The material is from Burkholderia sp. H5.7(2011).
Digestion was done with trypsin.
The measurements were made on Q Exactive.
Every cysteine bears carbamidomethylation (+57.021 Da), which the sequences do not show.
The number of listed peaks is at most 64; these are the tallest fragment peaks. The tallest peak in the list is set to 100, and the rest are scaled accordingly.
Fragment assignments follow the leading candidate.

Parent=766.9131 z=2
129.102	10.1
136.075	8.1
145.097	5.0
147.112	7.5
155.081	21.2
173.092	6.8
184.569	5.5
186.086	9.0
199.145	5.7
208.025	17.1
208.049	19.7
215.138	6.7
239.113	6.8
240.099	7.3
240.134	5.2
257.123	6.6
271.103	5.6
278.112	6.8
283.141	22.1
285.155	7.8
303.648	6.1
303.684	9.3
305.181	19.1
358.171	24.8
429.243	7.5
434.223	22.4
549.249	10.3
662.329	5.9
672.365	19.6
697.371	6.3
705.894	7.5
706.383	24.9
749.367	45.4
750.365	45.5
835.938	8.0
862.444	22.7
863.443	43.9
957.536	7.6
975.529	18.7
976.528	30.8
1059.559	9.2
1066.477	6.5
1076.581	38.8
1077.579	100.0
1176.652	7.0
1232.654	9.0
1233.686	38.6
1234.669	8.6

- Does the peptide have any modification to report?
  None.

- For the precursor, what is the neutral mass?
  By the relation M = (m/z − 1.00728) × 2, M is 1531.812 Da.

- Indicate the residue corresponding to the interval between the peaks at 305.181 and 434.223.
  That is a gap of 129.042, so it matches glutamate (E) (residue mass 129.043).

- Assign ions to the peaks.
  y1-H2O: 129.102
a2: 145.097
y1: 147.112
b2-H2O: 155.081
b2: 173.092
b3-H2O: 283.141
int(QGV): 285.155
y3: 305.181
b4: 358.171
y4: 434.223
y5: 549.249
y6: 662.329
y7: 749.367
y8: 862.444
y9: 975.529
y10-NH3: 1059.559
y10: 1076.581
y12: 1232.654

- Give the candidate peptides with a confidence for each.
  ATQGVTLISLDEGTK - 99%

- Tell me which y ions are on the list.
  y1, y3, y4, y5, y6, y7, y8, y9, y10 and y12.

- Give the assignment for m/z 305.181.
  m/z 305.181 represents y3, namely the last 3 residues (GTK), charge 1+.

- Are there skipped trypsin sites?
  The peptide contains none.